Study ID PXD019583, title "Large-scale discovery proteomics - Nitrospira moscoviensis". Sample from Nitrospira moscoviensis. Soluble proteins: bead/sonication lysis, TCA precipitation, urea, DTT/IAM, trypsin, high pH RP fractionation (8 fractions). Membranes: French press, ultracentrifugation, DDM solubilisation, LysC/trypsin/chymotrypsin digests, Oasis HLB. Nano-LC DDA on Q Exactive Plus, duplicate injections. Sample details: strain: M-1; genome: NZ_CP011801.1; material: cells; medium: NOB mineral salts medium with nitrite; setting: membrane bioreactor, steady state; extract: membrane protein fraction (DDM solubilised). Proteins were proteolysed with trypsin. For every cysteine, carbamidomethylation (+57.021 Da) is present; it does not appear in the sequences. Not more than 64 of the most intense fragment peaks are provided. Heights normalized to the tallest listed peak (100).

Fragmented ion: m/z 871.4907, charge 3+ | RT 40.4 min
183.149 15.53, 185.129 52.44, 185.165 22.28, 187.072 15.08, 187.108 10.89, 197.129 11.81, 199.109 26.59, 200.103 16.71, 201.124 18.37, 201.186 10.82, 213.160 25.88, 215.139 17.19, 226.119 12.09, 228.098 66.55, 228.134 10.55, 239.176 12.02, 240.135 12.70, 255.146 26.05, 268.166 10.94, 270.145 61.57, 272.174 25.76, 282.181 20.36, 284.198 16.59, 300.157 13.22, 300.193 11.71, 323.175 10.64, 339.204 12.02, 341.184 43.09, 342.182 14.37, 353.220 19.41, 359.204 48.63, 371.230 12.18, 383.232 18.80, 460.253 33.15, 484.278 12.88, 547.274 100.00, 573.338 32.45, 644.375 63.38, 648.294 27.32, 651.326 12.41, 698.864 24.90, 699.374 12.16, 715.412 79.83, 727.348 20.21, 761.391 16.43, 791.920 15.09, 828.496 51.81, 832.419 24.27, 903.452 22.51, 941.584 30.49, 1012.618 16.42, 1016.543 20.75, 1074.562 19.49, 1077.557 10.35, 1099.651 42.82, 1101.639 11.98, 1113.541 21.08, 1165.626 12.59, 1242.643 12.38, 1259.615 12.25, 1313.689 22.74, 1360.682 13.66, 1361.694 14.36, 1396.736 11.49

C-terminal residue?
Arginine, written R.

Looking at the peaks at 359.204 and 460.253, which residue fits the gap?
The gap is 101.049, which matches threonine (T), residue mass 101.048.

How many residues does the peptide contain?
Number of residues: 26.

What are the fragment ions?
[(185.129, "b2+"), (187.108, "int(VS)"), (197.129, "int(LT-H2O)"), (201.124, "int(TV)"), (215.139, "int(LT)"), (240.135, "int(PAA)"), (255.146, "y2-NH3+"), (272.174, "y2+"), (284.198, "b3+"), (341.184, "int(PAAT)"), (342.182, "y3-NH3+"), (353.220, "b4-H2O+"), (359.204, "y3+"), (371.230, "b4+"), (460.253, "y4+"), (573.338, "y5+"), (644.375, "y6+"), (698.864, "b14-H2O++"), (715.412, "y7+"), (791.920, "b16-H2O++"), (828.496, "y8+"), (941.584, "y9+"), (1012.618, "y10+"), (1074.562, "b10+"), (1099.651, "y11+"), (1242.643, "b12+"), (1313.689, "b13+"), (1396.736, "b14-H2O+")]

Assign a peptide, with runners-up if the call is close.
IAVSVEFGRDPAATVSALLAALTSPR
Estimated confidence: 0.99
Other candidates: none

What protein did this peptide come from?
Glucose-6-phosphate isomerase (NITMOv2_0275, A0A0K2G769), residues 522 to 547.

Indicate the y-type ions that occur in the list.
y2, y3, y4, y5, y6, y7, y8, y9, y10 and y11.

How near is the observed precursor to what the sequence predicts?
m/z calculated: 871.4851. Resulting error: +6.5 ppm.

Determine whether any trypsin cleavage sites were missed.
The count is 1, after R9.